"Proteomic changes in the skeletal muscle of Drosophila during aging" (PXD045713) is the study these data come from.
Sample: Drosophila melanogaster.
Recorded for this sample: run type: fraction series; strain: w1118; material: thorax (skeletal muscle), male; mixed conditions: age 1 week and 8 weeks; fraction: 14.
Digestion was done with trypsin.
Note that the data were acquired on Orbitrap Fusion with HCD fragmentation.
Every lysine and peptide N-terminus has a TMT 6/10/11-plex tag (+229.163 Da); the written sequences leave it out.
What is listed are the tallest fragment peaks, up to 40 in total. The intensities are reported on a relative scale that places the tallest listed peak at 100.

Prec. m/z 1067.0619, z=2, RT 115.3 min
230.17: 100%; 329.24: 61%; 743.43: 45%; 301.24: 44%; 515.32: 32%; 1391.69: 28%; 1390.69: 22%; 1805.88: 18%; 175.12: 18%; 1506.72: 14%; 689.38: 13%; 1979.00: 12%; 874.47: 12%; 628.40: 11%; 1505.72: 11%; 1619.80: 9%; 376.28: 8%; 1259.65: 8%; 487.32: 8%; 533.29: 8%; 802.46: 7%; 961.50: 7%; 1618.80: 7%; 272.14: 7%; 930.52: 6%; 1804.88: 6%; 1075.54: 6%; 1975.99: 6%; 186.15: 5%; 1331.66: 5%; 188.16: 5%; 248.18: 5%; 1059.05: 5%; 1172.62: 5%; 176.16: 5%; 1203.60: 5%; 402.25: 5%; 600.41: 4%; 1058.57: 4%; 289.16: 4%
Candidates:
* VWLDMSNQQIGVMLNR | almost certain
Modified residues: only the fixed ones
Calculated mass: 2132.1074 Da
Mass error: +0.9 ppm
Explained intensity: 88%
Protein's organism: Drosophila melanogaster
Observed mass: 2132.109 Da
Order not shown by the fragments: G11-V12
Annotation:
m/z 230.17: intact tag
m/z 329.24: b1
m/z 743.43: b4
m/z 301.24: a1
m/z 515.32: b2
m/z 1391.69: y12 M+1
m/z 1390.69: y12
m/z 175.12: y1
m/z 1506.72: y13 M+1
m/z 689.38: y6
m/z 874.47: b5
m/z 628.40: b3
m/z 1505.72: y13
m/z 1619.80: y14 M+1
m/z 1259.65: y11
m/z 487.32: a2
m/z 533.29: y4
m/z 802.46: y7
m/z 961.50: b6
m/z 1618.80: y14
m/z 272.14: y2-NH3
m/z 930.52: y8
m/z 1804.88: y15
m/z 1075.54: b7
m/z 1331.66: b9
m/z 1172.62: y10
m/z 1203.60: b8
m/z 402.25: y3
m/z 600.41: a3
m/z 1058.57: y9
m/z 289.16: y2